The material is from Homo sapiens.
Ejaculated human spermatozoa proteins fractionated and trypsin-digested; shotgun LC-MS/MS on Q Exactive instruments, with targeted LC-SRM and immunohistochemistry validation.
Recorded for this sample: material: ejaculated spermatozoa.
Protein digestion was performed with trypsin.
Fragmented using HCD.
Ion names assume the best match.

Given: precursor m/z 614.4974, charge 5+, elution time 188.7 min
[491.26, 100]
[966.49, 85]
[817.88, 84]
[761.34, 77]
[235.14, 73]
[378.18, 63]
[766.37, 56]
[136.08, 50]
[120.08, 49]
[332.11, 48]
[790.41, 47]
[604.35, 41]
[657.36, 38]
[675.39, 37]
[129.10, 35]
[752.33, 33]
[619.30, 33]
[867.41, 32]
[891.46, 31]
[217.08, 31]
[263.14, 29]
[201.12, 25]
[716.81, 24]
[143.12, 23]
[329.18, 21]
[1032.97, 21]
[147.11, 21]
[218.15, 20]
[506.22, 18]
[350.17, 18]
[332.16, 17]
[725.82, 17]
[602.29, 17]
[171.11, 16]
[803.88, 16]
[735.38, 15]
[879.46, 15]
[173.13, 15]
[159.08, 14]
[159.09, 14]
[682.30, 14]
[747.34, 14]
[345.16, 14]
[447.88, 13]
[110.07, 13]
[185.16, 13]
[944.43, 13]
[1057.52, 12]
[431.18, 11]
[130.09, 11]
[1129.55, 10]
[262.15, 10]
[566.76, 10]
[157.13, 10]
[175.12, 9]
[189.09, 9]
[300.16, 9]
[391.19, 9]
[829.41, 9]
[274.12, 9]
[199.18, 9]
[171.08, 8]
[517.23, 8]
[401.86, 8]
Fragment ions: 147.11 is y(1), 218.15 is y(2), 378.18 is y(3), 491.26 is y(4), 604.35 is y(5), 675.39 is y(6), 790.41 is y(7), 891.46 is y(8), 517.23 is b(8)(2+), 345.16 is b(8)(3+), 566.76 is b(9)(2+), 602.29 is b(10)(2+), 401.86 is b(10)(3+), 682.30 is b(11)(2+), 725.82 is b(12)(2+), 761.34 is b(13)(2+), 817.88 is b(14)(2+), 867.41 is b(15)(2+), 1032.97 is b(18)(2+), 129.10 is y(1)-H2O, 130.09 is y(1)-NH3, 201.12 is y(2)-NH3, 716.81 is b(12)-H2O(2+), 752.33 is b(13)-H2O(2+), 143.12 is internal VA-CO, 159.08 is internal SA, 171.11 is internal VA, 189.09 is internal TD-CO, 217.08 is internal TD, 274.12 is internal IC[+57.0215], 300.16 is internal DAI, 332.11 is internal TDD, 431.18 is internal VTDD, 110.07 is H immonium
Peptide matches:
#1 LKENNHC[+57.0215]HVAC[+57.0215]SALVTDDLTDAIIC[+57.0215]AK: confident, 99%
Modifications: carbamidomethylation on C7, carbamidomethylation on C11 and carbamidomethylation on C25
Explained intensity: 58%
From protein: Lysozyme-like protein 2 (LYZL2, Q7Z4W2)
Order not fixed by the main ion series: L1-H8, T16-D18